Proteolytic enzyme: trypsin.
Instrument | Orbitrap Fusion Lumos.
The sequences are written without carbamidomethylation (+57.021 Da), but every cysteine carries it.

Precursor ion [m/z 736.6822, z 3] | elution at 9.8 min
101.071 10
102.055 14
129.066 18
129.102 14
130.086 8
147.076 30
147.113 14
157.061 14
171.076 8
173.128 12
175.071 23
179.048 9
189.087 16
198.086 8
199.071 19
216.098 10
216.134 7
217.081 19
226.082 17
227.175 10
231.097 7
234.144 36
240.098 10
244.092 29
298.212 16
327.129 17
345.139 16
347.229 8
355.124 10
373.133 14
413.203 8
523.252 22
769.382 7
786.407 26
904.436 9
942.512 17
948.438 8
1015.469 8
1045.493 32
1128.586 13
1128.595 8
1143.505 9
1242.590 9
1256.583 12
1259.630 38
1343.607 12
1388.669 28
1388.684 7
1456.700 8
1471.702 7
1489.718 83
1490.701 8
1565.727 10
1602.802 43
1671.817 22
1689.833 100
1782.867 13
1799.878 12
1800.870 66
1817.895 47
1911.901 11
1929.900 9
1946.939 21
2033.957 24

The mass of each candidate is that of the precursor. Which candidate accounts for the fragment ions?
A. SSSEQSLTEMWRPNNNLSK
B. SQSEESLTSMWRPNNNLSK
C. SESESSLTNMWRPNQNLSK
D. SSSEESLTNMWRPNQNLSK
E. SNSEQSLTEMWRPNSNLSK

Best fit: A

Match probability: 99%
Labelled peaks:
- 101.07: imm Q
- 102.06: imm E
- 129.10: y1-H2O
- 130.09: y1-NH3
- 147.08: a2
- 147.11: y1
- 157.06: b2-H2O
- 175.07: b2
- 189.09: int. SE-CO
- 198.09: int. QS-H2O
- 199.07: int. SE-H2O
- 216.10: int. QS
- 216.13: y2-H2O
- 217.08: int. SE
- 231.10: int. TE
- 234.14: y2
- 244.09: b3-H2O
- 327.13: int. SEQ-H2O
- 345.14: int. SEQ
- 347.23: y3
- 373.13: b4-H2O
- 769.38: y7-NH3
- 786.41: y7
- 942.51: y8
- 1128.60: y9
- 1259.63: y10
- 1388.67: y11
- 1471.70: y12-H2O
- 1489.72: y12
- 1602.80: y13
- 1671.82: y14-H2O
- 1689.83: y14
- 1799.88: y15-H2O
- 1800.87: y15-NH3
- 1817.90: y15
- 1929.90: y16-NH3
- 1946.94: y16
- 2033.96: y17